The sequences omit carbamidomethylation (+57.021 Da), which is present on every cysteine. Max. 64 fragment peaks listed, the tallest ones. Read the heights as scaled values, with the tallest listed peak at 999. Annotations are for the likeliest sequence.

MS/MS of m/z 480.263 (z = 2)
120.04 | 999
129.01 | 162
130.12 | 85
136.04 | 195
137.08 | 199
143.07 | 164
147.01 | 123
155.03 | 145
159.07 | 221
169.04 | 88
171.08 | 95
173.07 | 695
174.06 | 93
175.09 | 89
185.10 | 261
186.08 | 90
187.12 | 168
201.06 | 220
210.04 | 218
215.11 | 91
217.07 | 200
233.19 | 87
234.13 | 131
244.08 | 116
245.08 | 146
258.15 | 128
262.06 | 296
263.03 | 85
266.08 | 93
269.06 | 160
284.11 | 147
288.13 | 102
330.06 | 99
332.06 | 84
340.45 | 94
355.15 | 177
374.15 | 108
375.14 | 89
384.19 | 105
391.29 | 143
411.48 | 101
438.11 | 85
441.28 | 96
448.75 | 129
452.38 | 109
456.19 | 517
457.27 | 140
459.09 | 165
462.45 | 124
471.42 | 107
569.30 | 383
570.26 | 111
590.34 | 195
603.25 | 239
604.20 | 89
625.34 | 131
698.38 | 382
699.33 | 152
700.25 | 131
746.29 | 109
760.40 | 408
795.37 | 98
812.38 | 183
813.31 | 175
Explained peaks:
- y1, 185.10
- y3, 355.15
- y4, 456.19
- y5, 569.30
- y6, 698.38
- y7, 812.38
- b2, 262.06
- y7-NH3, 795.37
- b2-H2O, 244.08
- b2-NH3, 245.08
- b3-NH3, 374.15
- a2, 234.13
- p-H2O++, 471.42
- y4 isotope, 457.27
- y5 isotope, 570.26
- y6 isotope, 699.33
Likeliest peptide: FNELTGLR[+10.0083]
Reliability: near certain
Modifications: a heavy SILAC label on R8
Formula: C36[13C]6H68N8[15N]4O13
Intensity explained: 29%
Protein match: Sulfite reductase [NADPH] flavoprotein component (MET10, P39692)
Protein positions: 230-237

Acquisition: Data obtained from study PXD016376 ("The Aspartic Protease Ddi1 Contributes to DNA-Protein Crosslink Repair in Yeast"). The origin of the sample is Saccharomyces cerevisiae. Sample details: material: chromatin fraction. For digestion, trypsin was used. Peptides were fragmented with HCD and the spectra were recorded on Orbitrap Fusion. MS2 resolution: low (0.5 m/z tolerance).